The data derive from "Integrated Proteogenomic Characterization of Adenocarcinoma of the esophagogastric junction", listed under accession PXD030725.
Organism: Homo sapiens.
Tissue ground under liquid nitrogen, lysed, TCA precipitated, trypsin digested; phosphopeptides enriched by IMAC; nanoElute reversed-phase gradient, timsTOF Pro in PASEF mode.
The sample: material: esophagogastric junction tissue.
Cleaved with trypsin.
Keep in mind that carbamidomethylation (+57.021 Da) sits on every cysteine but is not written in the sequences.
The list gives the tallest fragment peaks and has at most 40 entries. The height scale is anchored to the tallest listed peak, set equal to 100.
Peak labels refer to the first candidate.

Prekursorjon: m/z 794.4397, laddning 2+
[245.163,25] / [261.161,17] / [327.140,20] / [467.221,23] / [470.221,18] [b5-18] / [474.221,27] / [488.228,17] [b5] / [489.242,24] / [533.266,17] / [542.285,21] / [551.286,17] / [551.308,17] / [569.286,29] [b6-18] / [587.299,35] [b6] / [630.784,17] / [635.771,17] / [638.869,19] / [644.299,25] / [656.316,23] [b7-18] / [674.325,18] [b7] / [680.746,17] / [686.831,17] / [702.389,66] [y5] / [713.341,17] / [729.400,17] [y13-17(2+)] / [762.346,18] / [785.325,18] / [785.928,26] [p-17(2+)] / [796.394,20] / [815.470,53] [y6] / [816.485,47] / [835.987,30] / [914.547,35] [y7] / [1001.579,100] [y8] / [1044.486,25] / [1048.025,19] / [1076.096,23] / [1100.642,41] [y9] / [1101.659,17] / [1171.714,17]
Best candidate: LSSEAVSVLWDLLR
P(correct): 0.90
Other possibilities: none found
Elemental formula: C72H118N18O22; Monoisotopic mass: 1586.8668 Da; Source protein: Zinc finger FYVE domain-containing protein 26 (ZFYVE26, Q68DK2); Taxon: Homo sapiens; Measured neutral mass: 1586.865 Da